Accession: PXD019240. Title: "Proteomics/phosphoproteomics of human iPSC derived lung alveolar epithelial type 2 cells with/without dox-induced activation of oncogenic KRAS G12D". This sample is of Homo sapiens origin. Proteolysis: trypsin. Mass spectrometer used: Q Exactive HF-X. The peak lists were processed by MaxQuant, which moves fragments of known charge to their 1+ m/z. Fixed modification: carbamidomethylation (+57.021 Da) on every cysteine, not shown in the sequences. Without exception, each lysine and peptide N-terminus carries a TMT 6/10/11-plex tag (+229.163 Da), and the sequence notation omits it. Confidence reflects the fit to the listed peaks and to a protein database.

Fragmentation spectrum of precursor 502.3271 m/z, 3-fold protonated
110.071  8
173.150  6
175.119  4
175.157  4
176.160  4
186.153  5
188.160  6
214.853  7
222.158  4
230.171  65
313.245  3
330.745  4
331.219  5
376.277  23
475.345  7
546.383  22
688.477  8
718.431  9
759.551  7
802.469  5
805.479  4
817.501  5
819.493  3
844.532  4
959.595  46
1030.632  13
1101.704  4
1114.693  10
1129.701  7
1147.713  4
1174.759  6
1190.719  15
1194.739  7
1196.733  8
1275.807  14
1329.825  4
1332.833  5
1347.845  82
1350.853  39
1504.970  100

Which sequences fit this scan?
TKVGDAVK
Reliability: secure, 99%

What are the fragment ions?
376.277	y1
475.345	y2
546.383	y3
718.431	y5
817.501	y6
1174.759	y7
331.219	b1
688.477	b2
959.595	b5
1030.632	b6
1129.701	b7
759.551	a3
1101.704	a7
1504.970	p
230.171	intact tag

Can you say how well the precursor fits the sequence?
Taking 502.3270 as the calculated m/z, the error equals +0.1 ppm.